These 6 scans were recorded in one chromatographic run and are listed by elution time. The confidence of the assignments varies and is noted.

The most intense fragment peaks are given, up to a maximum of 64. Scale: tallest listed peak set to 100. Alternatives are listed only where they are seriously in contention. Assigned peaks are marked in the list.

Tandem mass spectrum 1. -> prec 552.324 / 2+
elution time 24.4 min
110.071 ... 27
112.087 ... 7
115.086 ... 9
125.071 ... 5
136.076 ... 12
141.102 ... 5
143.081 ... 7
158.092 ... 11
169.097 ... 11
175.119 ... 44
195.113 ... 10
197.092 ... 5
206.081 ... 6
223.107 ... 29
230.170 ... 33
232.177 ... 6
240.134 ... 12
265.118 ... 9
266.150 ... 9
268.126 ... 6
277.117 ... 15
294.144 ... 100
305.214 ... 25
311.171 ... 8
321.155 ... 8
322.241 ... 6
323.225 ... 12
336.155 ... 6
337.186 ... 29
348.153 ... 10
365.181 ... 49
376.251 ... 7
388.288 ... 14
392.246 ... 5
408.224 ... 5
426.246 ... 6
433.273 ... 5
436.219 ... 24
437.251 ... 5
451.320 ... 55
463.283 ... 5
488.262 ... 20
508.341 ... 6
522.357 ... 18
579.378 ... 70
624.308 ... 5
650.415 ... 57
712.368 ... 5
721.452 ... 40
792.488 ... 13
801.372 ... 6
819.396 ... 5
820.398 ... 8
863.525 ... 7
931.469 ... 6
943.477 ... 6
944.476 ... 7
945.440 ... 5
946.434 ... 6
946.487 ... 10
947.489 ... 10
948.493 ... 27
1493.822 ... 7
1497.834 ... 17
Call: no reliable match
Observed mass: 1102.633 Da

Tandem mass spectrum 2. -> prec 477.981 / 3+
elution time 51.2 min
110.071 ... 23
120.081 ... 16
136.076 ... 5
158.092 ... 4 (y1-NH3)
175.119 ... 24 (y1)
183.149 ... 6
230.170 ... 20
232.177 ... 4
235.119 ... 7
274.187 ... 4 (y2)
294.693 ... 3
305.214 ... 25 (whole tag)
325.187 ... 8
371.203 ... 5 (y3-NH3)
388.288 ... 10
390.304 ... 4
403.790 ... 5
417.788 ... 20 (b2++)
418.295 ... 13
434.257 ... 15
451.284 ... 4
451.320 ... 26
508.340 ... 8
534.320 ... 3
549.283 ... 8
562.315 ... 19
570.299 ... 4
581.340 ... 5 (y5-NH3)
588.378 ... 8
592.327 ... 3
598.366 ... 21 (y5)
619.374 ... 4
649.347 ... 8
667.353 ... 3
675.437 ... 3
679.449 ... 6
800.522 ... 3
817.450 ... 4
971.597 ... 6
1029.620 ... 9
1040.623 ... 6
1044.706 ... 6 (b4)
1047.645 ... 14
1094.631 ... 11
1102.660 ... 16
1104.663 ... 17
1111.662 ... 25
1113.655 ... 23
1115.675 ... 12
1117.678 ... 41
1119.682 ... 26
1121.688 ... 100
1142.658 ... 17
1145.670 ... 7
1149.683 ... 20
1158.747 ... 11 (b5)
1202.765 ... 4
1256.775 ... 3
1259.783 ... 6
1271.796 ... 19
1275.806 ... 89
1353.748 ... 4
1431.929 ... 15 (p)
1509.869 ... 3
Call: [TMTpro]-PK[TMTpro]PINVR
ID confidence: 0.60
Runners-up: something unlisted (prob. 0.40)
Observed mass: 1430.921 Da

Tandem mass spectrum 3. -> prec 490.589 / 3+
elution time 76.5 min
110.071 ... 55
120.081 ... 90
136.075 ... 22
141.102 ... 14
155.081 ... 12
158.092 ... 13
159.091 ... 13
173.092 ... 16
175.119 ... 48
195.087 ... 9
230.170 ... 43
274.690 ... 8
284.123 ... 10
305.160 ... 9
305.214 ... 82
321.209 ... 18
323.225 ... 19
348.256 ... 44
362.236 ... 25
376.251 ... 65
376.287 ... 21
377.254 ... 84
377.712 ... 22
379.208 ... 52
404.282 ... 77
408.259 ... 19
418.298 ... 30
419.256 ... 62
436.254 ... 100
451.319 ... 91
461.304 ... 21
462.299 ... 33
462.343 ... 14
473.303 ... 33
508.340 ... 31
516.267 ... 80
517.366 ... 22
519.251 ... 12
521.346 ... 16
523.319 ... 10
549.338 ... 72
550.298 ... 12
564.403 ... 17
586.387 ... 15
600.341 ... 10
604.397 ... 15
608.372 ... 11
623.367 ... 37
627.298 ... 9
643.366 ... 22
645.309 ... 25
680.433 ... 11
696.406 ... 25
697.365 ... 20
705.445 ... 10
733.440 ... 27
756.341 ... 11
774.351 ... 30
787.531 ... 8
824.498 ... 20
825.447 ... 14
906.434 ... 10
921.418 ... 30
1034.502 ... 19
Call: unidentified
Observed mass: 1468.745 Da

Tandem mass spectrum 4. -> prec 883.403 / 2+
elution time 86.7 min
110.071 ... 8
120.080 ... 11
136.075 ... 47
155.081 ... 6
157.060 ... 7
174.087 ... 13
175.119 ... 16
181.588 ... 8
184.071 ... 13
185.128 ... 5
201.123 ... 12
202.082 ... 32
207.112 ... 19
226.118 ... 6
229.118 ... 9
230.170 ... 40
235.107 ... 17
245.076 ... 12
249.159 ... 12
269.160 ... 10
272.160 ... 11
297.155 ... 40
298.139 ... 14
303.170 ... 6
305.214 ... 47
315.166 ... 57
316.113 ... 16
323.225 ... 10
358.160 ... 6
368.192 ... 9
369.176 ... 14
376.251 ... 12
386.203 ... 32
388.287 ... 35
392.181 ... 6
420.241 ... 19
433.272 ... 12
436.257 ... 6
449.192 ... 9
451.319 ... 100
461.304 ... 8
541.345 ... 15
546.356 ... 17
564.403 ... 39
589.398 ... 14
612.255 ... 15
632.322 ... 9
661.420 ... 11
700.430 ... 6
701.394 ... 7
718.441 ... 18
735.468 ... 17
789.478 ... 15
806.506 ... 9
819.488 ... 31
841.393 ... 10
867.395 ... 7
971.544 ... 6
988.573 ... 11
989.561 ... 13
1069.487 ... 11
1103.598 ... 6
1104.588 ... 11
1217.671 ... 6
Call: no reliable match
Observed mass: 1764.791 Da

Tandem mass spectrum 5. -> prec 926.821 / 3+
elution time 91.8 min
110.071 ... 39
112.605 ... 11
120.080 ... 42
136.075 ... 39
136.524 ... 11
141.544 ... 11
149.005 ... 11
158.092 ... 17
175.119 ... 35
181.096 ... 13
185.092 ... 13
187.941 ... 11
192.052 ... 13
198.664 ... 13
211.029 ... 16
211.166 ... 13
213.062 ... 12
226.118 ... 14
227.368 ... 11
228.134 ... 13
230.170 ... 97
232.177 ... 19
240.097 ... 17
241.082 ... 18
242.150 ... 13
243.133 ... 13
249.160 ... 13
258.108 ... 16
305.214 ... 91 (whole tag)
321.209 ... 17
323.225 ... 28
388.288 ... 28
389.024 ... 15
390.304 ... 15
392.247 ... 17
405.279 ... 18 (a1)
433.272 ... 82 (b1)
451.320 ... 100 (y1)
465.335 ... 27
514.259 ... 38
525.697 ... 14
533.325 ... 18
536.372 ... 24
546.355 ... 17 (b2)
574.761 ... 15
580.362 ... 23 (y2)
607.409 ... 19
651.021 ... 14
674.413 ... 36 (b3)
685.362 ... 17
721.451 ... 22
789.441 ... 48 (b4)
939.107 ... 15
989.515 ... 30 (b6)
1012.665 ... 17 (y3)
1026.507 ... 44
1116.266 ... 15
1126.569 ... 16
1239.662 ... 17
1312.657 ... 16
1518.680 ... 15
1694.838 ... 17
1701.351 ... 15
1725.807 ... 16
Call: [TMTpro]-QLQDAEQEMEEMK[TMTpro]EK[TMTpro]
ID confidence: 0.95
PTMs: a TMTpro tag on the N-terminus, a TMTpro tag on K13 and a TMTpro tag on K15; Share of listed intensity explained: 30%; From protein: Golgb1 protein (Golgb1, B2RWW2); Observed mass: 2777.441 Da

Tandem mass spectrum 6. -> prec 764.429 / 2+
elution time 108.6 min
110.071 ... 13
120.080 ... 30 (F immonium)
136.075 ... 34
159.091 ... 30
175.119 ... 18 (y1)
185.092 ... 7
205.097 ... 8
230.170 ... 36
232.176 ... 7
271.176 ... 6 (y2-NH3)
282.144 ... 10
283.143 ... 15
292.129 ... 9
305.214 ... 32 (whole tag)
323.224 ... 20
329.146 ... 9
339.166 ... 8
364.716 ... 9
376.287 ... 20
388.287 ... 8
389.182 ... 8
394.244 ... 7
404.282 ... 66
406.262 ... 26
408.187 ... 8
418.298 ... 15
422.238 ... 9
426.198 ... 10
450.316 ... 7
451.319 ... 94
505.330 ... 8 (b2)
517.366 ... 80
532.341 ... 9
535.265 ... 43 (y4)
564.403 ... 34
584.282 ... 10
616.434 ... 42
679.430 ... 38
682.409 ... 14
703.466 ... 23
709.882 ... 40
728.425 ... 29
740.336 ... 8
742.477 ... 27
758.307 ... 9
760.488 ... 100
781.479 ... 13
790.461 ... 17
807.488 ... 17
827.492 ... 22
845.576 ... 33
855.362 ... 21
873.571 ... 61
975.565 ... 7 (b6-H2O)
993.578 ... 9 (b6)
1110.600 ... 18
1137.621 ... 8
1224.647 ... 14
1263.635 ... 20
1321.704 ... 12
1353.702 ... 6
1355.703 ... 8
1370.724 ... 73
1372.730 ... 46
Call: [TMTpro]-SLLFLDSC[Carbamidomethyl]LR
ID confidence: 0.25
Runners-up: something unlisted (prob. 0.75)
Observed mass: 1526.843 Da
Looks chimeric with: [TMTpro]-VLVSGLPPSGSWQDLK[TMTpro] (3+, m/z 764.45): 451.32 -> y1, 517.37 -> b2, 564.40 -> y2, 616.43 -> b3, 679.43 -> y3, 703.47 -> b4, 760.49 -> b5, 807.49 -> y4, 873.57 -> b6, 1137.62 -> y7, 1224.65 -> y8, 1321.70 -> y9

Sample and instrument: The sample is from Mus musculus. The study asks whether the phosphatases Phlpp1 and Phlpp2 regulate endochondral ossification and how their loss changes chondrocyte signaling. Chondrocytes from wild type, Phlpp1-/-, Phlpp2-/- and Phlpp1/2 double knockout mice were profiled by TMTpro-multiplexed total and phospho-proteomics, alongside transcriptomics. Experimental condition: material: chondrocytes; extract: total protein (unenriched); fraction: 06. Cleavage enzyme: trypsin. Instrument = Orbitrap Fusion Lumos.